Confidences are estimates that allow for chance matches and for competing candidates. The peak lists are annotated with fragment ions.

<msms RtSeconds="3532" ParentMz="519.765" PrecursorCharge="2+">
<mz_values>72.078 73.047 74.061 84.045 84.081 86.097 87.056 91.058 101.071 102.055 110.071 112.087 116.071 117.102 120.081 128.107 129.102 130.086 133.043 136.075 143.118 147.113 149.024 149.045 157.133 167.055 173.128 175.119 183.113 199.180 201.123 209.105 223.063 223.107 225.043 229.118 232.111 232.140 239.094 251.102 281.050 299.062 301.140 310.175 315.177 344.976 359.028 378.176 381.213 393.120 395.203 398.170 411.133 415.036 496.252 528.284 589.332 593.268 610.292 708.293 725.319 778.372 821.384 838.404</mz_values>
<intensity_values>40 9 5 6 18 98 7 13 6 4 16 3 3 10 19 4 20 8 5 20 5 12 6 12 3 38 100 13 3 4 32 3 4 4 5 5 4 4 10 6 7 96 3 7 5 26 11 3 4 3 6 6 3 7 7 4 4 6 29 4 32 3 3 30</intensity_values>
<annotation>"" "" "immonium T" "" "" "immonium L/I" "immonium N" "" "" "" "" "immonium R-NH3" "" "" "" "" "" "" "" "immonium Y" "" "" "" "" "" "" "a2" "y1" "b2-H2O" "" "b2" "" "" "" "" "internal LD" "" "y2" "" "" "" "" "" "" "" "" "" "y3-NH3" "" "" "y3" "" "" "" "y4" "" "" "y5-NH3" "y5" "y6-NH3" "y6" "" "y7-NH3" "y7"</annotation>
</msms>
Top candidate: SLLDNTYGR
Probability correct: 0.99
Other possibilities: n/a
Mods: none
Elemental formula: C44H71N13O16
Calculated mass: 1037.5142 Da
Bonds covered: 7 of 8
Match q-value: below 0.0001
Protein: Tegument antigen (A12, P14202)
Order taken from the database: S1-L2

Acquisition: Sampled organism(s): Schistosoma mansoni. The sample: material: male posterior third (back end); time: adult, 45 days after mouse infection; sex: male. Protein digestion was performed with trypsin.